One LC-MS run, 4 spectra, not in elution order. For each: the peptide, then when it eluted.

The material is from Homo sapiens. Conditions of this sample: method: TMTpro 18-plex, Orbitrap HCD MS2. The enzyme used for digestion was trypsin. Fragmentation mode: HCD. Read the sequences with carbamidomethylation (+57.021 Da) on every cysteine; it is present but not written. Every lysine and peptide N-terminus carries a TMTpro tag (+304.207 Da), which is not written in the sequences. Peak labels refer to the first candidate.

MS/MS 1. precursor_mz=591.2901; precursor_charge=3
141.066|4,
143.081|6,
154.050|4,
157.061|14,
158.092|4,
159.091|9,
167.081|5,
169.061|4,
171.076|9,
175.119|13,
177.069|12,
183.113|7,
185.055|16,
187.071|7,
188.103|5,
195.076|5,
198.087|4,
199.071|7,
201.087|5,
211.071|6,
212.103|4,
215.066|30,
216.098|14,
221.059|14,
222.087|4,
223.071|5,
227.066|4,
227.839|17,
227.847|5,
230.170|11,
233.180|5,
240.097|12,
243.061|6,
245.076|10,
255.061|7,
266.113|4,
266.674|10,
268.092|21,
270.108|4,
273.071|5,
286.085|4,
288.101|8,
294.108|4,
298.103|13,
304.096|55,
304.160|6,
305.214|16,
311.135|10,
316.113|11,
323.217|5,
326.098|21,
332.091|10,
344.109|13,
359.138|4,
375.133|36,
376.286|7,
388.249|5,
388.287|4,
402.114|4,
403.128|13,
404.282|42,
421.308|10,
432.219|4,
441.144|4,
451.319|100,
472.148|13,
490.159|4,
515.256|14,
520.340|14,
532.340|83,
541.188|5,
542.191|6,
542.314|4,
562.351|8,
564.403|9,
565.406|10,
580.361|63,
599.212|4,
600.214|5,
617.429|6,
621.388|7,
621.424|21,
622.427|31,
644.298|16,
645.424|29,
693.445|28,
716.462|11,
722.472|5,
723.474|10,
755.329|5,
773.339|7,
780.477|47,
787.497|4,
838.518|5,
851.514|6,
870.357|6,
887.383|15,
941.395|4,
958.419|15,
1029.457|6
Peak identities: 158.092 = y1-NH3, 175.119 = y1, 304.160 = y2, 305.214 = intact tag, 376.286 = a1, 404.282 = b1, 432.219 = y3, 515.256 = y4-H3PO4, 532.340 = b2, 617.429 = a3, 644.298 = y5-H3PO4, 645.424 = b3, 716.462 = b4, 773.339 = y6-H3PO4, 787.497 = b5, 887.383 = y7-H3PO4, 958.419 = y8-H3PO4, 1029.457 = y9-H3PO4
ID: VQIAANEET(+79.97)QER
Estimated confidence: firm, 99%
tR = 119.8 min

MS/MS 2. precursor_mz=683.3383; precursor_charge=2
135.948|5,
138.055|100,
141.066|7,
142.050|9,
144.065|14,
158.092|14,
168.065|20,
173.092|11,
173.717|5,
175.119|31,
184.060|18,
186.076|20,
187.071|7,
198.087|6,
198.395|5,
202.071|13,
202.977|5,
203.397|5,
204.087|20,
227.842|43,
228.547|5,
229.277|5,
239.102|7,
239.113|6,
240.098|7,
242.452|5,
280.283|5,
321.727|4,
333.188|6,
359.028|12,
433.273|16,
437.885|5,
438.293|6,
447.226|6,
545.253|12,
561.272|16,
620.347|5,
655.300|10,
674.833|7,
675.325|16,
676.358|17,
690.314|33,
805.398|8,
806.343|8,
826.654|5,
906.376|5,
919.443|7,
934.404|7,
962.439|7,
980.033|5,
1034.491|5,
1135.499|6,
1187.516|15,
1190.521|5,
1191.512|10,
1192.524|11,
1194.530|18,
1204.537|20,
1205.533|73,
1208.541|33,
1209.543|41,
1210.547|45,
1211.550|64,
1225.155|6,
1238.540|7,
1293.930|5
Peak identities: 158.092 = y1-NH3, 175.119 = y1, 333.188 = y3, 433.273 = b1, 447.226 = y4, 561.272 = y5, 676.358 = b3, 690.314 = y6, 805.398 = b4, 919.443 = b5
ID: QQDENNASR
Estimated confidence: firm, 99%
tR = 54.8 min

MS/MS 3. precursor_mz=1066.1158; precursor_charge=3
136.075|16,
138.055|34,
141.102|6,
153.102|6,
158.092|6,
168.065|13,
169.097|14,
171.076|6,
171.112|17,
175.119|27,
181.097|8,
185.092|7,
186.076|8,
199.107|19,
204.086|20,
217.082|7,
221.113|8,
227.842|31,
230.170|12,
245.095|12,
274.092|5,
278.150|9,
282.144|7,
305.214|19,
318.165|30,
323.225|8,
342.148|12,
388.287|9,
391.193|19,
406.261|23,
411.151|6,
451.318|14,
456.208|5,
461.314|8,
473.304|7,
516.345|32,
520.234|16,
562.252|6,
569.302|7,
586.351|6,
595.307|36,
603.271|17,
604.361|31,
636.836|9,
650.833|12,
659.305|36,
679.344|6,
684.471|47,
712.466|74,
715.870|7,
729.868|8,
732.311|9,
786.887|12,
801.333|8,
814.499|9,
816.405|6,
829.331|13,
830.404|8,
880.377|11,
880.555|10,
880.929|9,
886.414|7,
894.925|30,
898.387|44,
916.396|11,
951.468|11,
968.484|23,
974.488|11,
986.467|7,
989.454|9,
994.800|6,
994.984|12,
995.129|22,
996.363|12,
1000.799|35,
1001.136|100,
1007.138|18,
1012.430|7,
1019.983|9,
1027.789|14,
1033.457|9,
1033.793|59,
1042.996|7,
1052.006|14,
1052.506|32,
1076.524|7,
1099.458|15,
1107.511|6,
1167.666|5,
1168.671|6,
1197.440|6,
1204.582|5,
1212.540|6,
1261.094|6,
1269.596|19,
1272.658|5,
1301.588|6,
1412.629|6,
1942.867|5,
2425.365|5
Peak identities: 136.075 = immonium Y, 158.092 = y1-NH3, 175.119 = y1, 305.214 = intact tag, 391.193 = y3, 461.314 = b1, 520.234 = y4, 569.302 = b8++, 603.271 = y5-H3PO4, 650.833 = b9++, 679.344 = b10++, 729.868 = b11++, 732.311 = y6-H3PO4, 786.887 = b12++, 830.404 = b13++, 886.414 = b14-NH3++, 894.925 = b14++, 951.468 = b15++, 986.467 = b16-NH3++, 994.984 = b16++, 996.363 = y8-H3PO4, 1033.457 = precursor-H3PO4+++, 1042.996 = b17-H2O++, 1052.006 = b17++, 1052.506 = b17++ isotope, 1197.440 = y10-H3PO4
ID: RGPNYTSGYGTNSELSNPS(+79.97)ET(+79.97)ESER
Estimated confidence: good, 90%
Runners-up: RGPNYTSGYGTNSELS(+79.97)NPSET(+79.97)ESER - speculative, 10%
The peaks do not settle the modification site.
tR = 124.8 min

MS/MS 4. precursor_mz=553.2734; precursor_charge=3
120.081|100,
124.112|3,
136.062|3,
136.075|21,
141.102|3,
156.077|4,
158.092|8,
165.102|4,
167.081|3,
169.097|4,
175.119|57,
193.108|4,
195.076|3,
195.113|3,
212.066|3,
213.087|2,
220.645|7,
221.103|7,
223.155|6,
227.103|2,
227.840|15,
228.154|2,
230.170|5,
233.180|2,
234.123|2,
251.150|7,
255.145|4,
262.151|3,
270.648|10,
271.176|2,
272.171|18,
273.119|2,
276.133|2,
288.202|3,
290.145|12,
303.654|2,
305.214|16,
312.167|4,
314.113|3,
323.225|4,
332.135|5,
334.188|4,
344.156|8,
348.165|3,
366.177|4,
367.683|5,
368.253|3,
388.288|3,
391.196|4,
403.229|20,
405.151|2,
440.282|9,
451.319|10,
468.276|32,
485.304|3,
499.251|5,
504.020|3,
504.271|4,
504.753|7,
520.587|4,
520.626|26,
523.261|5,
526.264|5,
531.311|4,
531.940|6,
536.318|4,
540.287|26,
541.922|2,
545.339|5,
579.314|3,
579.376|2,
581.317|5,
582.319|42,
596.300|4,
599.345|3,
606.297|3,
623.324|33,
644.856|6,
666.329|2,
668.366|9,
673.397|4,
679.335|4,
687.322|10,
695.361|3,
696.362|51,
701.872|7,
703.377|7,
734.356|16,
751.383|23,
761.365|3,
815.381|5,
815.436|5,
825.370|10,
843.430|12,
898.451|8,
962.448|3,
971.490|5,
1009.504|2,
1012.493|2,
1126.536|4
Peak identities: 120.081 = immonium F, 136.075 = immonium Y, 158.092 = y1-NH3, 175.119 = y1, 223.155 = int HL-CO, 251.150 = int HL, 270.648 = y4++, 273.119 = y2-NH3, 276.133 = int FQ, 290.145 = y2, 305.214 = intact tag, 366.177 = int HLD, 403.229 = y3, 440.282 = a1, 468.276 = b1, 523.261 = y4-NH3, 531.940 = precursor-CH4SO+++, 540.287 = y4, 582.319 = b2, 623.324 = y5-CH4SO, 668.366 = a3, 679.335 = b3-NH3, 687.322 = y5, 696.362 = b3, 751.383 = y6-CH4SO, 815.381 = y6, 815.436 = a4, 843.430 = b4, 898.451 = y7-CH4SO, 962.448 = y7, 971.490 = b5, 1012.493 = y8-CH4SO, 1126.536 = y9-CH4SO
ID: YNNFQM(+15.99)HLDR
Estimated confidence: firm, 99%
tR = 101.1 min